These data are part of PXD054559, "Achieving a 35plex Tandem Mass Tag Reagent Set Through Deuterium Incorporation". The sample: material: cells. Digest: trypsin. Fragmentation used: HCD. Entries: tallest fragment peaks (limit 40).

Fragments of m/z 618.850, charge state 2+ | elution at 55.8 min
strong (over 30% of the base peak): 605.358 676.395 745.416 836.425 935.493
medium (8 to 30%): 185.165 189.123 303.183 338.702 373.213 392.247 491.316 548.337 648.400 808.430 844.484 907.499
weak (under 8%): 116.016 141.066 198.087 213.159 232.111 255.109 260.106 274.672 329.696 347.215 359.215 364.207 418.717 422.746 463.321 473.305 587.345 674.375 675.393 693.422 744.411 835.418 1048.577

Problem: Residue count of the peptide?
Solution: Length: 10 residues.

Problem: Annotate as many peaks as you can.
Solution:
internal VL-CO	185.165
y2	189.123
internal VL	213.159
internal C[Carbamidomethyl]V-CO	232.111
internal C[Carbamidomethyl]V	260.106
b1	392.247
a2	463.321
b2-H2O	473.305
b2	491.316
b3	548.337
b4-H2O	587.345
b4	605.358
a5	648.400
b5	676.395
a6	808.430
b6	836.425
a7	907.499
b7	935.493
b8	1048.577

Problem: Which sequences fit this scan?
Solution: [TMTpro]-SVGGAC[Carbamidomethyl]VLVA
P(correct): 0.99
Lower-ranked matches: none close

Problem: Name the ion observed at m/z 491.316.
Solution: The peak at m/z 491.316 comes from b2, that is, the first 2 residues (SV), charge 1+.

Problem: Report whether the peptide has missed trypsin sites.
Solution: No, none.